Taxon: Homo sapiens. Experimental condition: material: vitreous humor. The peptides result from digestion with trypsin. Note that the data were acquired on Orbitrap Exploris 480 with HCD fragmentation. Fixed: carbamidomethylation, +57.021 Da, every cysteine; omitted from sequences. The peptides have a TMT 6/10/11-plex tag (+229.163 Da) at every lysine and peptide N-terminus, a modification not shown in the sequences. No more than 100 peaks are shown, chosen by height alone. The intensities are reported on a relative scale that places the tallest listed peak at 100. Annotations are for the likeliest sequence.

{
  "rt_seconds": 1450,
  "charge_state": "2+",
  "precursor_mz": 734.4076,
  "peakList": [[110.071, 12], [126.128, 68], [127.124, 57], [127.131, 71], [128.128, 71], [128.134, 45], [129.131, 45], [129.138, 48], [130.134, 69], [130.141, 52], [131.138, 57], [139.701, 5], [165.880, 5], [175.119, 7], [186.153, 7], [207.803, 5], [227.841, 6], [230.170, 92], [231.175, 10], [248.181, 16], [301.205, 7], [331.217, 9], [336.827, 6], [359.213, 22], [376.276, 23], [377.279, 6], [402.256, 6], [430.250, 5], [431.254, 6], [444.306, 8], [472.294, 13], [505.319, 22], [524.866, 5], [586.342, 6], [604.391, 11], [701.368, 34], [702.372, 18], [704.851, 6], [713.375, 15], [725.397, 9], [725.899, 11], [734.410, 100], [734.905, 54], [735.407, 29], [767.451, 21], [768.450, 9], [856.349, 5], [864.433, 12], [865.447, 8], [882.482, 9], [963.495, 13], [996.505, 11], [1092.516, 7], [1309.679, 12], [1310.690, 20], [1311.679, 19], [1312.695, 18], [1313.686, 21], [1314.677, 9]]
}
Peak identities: 126.128 = reporter ion, 127.124 = reporter ion, 127.131 = reporter ion, 128.128 = reporter ion, 128.134 = reporter ion, 129.131 = reporter ion, 129.138 = reporter ion, 130.134 = reporter ion, 130.141 = reporter ion, 131.138 = reporter ion, 230.170 = intact tag, 231.175 = intact tag M+1, 331.217 = a(1), 359.213 = b(1), 376.276 = y(1), 377.279 = y(1) M+1, 444.306 = a(2), 472.294 = b(2), 505.319 = y(2), 586.342 = b(3), 604.391 = y(3), 701.368 = b(4), 702.372 = b(4) M+1, 725.397 = precursor-H2O^2+, 725.899 = precursor-NH3^2+, 734.410 = precursor^2+, 734.905 = precursor^2+ M+1, 735.407 = precursor^2+ M+2, 767.451 = y(4), 768.450 = y(4) M+1, 864.433 = b(5), 865.447 = y(5)-NH3, 882.482 = y(5), 963.495 = b(6), 996.505 = y(6)
Suggested sequence: Q[Deamidated]INDYVEK 99%
Chemical formula: C60[13C]8H108N12[15N]2O21 | Precursor mass error: -1.1 ppm | Explained intensity: 83% | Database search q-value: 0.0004 | Protein's organism: Homo sapiens | Measured neutral mass: 1466.801 Da | Residues whose order the peaks leave open: none